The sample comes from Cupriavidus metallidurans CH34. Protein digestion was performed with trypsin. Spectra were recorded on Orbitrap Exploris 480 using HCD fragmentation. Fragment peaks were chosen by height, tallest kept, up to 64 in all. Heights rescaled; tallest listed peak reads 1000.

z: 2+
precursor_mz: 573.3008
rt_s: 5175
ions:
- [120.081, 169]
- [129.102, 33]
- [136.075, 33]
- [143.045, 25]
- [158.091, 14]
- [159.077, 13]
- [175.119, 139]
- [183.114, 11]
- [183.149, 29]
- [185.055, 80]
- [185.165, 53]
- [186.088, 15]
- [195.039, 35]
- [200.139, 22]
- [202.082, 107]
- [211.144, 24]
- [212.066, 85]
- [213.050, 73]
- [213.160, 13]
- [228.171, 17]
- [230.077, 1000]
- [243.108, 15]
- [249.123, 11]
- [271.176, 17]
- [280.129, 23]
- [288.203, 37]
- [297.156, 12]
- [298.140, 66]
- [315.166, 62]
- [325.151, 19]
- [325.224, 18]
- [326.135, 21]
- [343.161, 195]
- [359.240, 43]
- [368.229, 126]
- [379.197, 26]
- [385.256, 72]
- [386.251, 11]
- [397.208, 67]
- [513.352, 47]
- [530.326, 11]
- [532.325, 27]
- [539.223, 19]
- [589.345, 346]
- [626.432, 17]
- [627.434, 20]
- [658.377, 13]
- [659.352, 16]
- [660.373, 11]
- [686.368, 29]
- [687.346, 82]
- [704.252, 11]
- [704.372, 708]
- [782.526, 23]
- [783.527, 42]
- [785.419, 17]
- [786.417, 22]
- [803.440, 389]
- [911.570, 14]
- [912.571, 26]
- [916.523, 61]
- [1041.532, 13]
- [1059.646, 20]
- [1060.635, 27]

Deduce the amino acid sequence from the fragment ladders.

The 2+ precursor ion, m/z 573.3008, has neutral mass 1144.587 Da.

Start at 19.018 (water plus a proton) and follow the y series from the C-terminus:
y1 175.119: +156.101 = R
y2 288.203: +113.084 = L/I
y3 385.256: +97.053 = P
y4 532.325: +147.069 = F
y5 589.345: +57.020 = G
y6 704.372: +115.027 = maybe D
y7 803.440: +99.068 = V
y8 916.523: +113.083 = L/I
Gap between the last y ion and the whole peptide (MH+): 229.07 = maybe D + N; order not shown

b ions in order from the N-terminus, measured from a proton (1.007):
b2 230.077: +229.070 = maybe D + N; order not shown
b3 343.161: +113.084 = L/I

Reading, N- to C-terminus: <229.070>LV<115.027>GFPLR (unresolved stretches are given as masses). L stands for leucine or isoleucine, which have the same mass.

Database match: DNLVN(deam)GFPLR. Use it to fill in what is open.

DN accounts for the 229.070 gap (calc. 229.070).
N(deam) accounts for the 115.027 gap (calc. 115.027).
Total: 1144.588 Da calculated, 1144.587 Da from the precursor.

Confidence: 0.99
Interpreted peaks: 175.119 (y1); 288.203 (y2); 385.256 (y3); 532.325 (y4); 589.345 (y5); 704.372 (y6); 803.440 (y7); 916.523 (y8); 230.077 (b2); 343.161 (b3); 158.091 (y1-NH3); 271.176 (y2-NH3); 368.229 (y3-NH3); 687.346 (y6-NH3); 786.417 (y7-NH3); 212.066 (b2-H2O); 213.050 (b2-NH3); 325.151 (b3-H2O); 326.135 (b3-NH3); 202.082 (a2); 315.166 (a3); 183.149 (int PL-CO); 185.165 (int LV-CO); 211.144 (int PL); 213.160 (int LV); 120.081 (Imm-F)